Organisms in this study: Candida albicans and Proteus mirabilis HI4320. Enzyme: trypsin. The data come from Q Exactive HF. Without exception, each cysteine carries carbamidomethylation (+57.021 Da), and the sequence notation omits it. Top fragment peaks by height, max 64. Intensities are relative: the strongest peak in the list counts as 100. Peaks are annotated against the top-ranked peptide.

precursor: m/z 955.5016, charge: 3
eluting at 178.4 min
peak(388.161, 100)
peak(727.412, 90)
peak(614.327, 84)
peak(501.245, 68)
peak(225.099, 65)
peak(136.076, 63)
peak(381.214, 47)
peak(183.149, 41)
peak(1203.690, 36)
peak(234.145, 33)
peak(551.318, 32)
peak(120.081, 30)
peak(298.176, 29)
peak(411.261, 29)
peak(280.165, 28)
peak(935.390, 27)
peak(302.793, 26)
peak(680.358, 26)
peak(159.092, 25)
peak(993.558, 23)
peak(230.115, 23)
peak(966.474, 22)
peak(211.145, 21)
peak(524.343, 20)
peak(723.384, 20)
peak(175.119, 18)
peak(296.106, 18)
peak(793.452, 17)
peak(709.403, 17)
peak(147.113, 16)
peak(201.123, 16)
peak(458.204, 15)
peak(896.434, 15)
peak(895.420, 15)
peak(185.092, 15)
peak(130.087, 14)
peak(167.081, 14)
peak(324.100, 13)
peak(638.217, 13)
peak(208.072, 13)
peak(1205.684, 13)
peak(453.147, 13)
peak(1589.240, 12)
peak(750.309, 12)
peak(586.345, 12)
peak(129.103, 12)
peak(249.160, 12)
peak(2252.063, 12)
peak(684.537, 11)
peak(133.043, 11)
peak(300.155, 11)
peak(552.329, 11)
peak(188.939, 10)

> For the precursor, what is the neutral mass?
That works out to 2863.483 Da: (m/z − 1.00728) × 3.

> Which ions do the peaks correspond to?
immonium F	120.081
y1-18	129.103
y1-17	130.087
immonium C(cam)	133.043
immonium Y	136.076
y1	147.113
int(PS-18)	167.081
int(LP-28)	183.149
int(PS)	185.092
int(SL)	201.123
int(LP)	211.145
b2	225.099
y2	234.145
int(LPS-18)	280.165
int(CY-28)	296.106
int(LPS)	298.176
int(IEG)	300.155
int(CY)	324.100
y3	381.214
b3	388.161
int(LLPS)	411.261
int(PSLC)	458.204
b4	501.245
int(PLSLI)	524.343
y5	551.318
b5	614.327
y6	680.358
b6-18	709.403
b6	727.412
int(PSLCYE)	750.309
y7	793.452
y9	993.558
y11	1203.690

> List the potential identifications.
SHYILLPSLCYENAPLSLIEGIFSK, confident

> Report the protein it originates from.
Glycosyl transferase (PMI3191, B4F147, Proteus mirabilis), residues 291 to 315.